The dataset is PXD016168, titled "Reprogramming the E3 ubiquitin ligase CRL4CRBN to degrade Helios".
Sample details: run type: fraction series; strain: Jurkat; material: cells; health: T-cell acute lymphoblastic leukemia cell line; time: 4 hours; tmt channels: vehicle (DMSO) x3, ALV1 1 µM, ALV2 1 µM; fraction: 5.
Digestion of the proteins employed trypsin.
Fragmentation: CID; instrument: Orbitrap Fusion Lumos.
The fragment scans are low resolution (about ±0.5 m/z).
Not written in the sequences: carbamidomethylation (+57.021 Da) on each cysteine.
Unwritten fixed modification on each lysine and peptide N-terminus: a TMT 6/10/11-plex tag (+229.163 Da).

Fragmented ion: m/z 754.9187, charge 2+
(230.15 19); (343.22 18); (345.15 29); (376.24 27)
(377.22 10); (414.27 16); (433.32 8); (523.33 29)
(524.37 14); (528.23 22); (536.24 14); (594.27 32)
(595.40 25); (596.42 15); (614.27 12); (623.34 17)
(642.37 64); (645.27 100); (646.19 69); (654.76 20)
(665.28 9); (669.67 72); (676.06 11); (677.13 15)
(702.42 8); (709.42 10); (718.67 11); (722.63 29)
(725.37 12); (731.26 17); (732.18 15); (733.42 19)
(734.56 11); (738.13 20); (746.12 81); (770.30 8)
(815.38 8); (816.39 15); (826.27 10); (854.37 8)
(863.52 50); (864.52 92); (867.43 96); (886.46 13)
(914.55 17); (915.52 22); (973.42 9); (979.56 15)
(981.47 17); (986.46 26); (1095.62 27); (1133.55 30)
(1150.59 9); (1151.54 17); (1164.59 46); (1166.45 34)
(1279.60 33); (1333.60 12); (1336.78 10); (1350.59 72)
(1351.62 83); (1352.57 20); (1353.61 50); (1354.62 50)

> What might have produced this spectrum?
LANNPFSCK (0.99)

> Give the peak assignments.
376.24 y1, 536.24 y2, 623.34 y3, 770.30 y4, 867.43 y5, 981.47 y6, 1095.62 y7, 1166.45 y8, 343.22 b1, 414.27 b2, 528.23 b3, 642.37 b4, 886.46 b6, 973.42 b7, 1133.55 b8, 746.12 precursor-H2O 2+, 377.22 y1 13C

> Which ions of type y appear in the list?
y1, y2, y3, y4, y5, y6, y7 and y8.

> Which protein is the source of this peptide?
Condensin complex subunit 1 (NCAPD2, Q15021), residues 432 to 440.

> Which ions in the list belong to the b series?
b1, b2, b3, b4, b6, b7 and b8.